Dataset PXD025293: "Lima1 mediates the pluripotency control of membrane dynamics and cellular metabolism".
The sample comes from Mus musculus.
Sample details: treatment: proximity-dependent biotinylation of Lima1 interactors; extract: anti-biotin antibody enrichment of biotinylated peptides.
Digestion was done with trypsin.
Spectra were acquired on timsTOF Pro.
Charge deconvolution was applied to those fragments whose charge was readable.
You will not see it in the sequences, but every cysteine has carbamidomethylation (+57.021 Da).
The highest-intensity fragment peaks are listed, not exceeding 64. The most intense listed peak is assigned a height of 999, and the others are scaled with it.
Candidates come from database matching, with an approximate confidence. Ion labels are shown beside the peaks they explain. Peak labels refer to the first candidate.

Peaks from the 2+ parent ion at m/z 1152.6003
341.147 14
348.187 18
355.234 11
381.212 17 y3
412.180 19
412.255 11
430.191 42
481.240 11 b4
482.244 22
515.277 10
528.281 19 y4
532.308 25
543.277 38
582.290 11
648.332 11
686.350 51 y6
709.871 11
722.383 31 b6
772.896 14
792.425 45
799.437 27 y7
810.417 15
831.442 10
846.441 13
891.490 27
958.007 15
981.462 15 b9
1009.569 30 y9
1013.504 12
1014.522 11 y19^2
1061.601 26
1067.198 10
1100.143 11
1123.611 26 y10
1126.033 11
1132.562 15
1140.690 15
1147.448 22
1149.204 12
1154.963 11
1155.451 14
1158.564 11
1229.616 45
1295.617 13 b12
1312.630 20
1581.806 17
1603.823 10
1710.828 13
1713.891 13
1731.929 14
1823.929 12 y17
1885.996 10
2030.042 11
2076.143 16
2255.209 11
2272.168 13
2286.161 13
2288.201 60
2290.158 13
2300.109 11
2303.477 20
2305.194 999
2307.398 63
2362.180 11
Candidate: LYGFLQSGDSLNPLLASFFSK, probability 0.90
Modified residues: none; Formula: C109H162N24O31; Calculated mass: 2303.1838 Da; Precursor mass error: +1.0 ppm; Explained intensity: 12%; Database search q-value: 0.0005; Taxon: Mus musculus; Neutral mass: 2303.186 Da; Stretches of unproven order: L1-Y2, G3-F4, L5-Q6, S7-D9, S10-L11, P13-L14, A16-S17, F19-K21